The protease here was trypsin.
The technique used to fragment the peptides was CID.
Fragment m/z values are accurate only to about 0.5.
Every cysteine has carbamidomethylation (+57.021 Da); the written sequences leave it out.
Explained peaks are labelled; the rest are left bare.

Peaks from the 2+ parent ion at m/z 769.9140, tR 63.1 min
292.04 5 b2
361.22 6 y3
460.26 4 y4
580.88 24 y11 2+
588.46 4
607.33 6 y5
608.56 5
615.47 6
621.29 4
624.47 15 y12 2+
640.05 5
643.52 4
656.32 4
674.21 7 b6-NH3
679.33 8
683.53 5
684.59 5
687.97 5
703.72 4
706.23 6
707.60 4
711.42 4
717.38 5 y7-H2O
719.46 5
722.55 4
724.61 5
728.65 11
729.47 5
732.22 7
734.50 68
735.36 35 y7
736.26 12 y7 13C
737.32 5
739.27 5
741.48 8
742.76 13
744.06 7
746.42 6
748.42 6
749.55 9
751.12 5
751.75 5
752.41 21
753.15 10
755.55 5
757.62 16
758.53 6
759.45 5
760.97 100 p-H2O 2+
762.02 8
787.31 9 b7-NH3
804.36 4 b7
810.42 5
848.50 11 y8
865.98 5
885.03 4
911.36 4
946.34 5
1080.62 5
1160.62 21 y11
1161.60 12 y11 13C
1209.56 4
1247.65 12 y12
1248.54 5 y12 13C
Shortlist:
* QYSPSQIGAFVLTK (confidence 99%)
Elemental formula: C71H111N17O21; Calculated monoisotopic mass: 1537.8140 Da; Observed mass: 1537.813 Da; Order not fixed by the main ion series: Q1-Y2, P4-Q6, G8-A9, L12-K14